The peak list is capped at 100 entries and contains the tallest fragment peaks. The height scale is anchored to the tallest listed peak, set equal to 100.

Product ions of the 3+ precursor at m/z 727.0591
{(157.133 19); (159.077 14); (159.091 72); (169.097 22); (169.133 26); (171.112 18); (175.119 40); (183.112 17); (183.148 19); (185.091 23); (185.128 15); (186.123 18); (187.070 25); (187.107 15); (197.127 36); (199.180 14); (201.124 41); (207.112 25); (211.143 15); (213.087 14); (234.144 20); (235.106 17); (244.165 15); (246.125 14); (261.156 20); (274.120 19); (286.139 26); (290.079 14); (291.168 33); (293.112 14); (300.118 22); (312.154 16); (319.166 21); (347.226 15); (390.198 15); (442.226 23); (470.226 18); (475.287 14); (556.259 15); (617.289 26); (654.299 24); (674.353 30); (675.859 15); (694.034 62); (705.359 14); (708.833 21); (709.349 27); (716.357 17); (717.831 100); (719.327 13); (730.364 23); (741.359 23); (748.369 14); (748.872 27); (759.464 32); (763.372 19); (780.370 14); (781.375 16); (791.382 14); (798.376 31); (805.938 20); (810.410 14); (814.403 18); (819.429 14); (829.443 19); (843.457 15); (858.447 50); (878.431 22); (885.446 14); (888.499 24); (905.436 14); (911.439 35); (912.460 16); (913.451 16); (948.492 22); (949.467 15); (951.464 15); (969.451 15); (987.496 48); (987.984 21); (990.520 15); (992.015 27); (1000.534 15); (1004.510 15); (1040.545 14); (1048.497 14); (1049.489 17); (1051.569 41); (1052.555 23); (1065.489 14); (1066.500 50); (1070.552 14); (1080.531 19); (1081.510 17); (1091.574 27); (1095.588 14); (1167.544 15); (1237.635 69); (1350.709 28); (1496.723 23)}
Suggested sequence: VPSDGLFLIGEYEGKVQLSK
Chance of being right: 0.99
PTMs: none; Chemical formula: C100H159N23O31; Mass error: -0.8 ppm; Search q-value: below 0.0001; Protein: Cadherin-17 (Cdh17, Q9R100); Position in protein: 387-406
Fragment assignments:
169.133: a2
197.127: b2
234.144: y2
347.226: y3
475.287: y4
675.859: y12++
694.034: y19+++
716.357: b7
759.464: y7
805.938: y14++
829.443: b8
888.499: y8
948.492: y17++
992.015: y18++
1040.545: y19++
1051.569: y9
1237.635: y11
1350.709: y12

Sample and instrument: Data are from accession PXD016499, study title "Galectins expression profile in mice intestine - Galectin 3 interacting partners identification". The sample analysed here came from Mus musculus. Sample conditions: strain: C57BL/6; material: jejunum enterocytes. Cleavage enzyme: trypsin. Fragmented by HCD.